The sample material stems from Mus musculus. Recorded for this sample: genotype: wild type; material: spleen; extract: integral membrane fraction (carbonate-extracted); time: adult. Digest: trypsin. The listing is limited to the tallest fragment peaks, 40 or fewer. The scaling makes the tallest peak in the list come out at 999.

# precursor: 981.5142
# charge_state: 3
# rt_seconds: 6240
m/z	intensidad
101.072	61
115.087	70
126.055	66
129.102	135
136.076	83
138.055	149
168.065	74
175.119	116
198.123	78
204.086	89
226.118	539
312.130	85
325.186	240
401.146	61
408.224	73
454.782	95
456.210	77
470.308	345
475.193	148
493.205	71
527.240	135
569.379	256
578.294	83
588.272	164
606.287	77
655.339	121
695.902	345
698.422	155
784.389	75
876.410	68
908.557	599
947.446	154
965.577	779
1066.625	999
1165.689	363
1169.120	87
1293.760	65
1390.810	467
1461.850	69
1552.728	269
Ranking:
1. GGAGSYIYEKPQTEAPQVTGPIEVPVVR | 0.90
Modifications: none | Formula: C132H208N34O42 | Calculated monoisotopic mass: 2941.5185 Da | Mass error: +0.8 ppm | Backbone bonds with an ion: 13 of 27 | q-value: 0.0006 | Observed mass: 2941.521 Da | Order not fixed by the main ion series: G1-Y6, Y8-E14, P21-I22, P25-V27
Ions assigned:
101.072: Imm-Q
136.076: Imm-Y
175.119: y1
198.123: int(PQ-CO)
226.118: int(PQ)
312.130: b5-H2O
325.186: int(PQV)
454.782: y8^2
456.210: int(PQTE)
470.308: y4
475.193: b6-H2O
493.205: b6
569.379: y5
578.294: a7
588.272: b7-H2O
606.287: b7
695.902: y13^2
698.422: y6
908.557: y8
965.577: y9
1066.625: y10
1165.689: y11
1169.120: y21^2
1293.760: y12
1390.810: y13
1461.850: y14
1552.728: b15